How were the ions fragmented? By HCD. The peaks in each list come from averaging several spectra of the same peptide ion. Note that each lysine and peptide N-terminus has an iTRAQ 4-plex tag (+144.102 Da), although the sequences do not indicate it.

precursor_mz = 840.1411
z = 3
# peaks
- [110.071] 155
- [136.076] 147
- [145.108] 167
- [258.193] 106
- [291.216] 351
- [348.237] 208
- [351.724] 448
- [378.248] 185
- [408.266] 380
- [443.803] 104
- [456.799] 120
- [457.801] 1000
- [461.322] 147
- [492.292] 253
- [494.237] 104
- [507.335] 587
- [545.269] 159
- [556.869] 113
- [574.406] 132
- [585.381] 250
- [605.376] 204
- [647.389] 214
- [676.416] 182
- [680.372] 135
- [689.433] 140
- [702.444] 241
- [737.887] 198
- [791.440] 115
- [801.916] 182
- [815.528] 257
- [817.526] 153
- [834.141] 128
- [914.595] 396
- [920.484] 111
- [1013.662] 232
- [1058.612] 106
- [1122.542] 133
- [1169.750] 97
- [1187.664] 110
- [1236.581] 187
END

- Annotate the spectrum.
  291.216 -> y1+ | 378.248 -> y2+ | 492.292 -> y3+ | 605.376 -> y4+ | 676.416 -> y5+ | 791.440 -> y6+ | 920.484 -> y7+ | 1122.542 -> y9+ | 1236.581 -> y10+ | 702.444 -> b4+ | 351.724 -> b4++ | 815.528 -> b5+ | 408.266 -> b5++ | 914.595 -> b6+ | 457.801 -> b6++ | 1013.662 -> b7+ | 507.335 -> b7++ | 556.869 -> b8++ | 1169.750 -> b9+ | 585.381 -> b9++ | 834.141 -> prec-H2O+++ | 145.108 -> intact tag

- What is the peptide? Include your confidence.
  KLGDIVVVGINSDEDALNSK
Reliability: 99%

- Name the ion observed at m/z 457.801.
  The annotation at m/z 457.801 is b6++, which stands for the first 6 residues (KLGDIV), charge 2+.

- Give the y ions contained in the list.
  y1, y2, y3, y4, y5, y6, y7, y9 and y10.

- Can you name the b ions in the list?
  b4, b5, b6, b7, b8 and b9.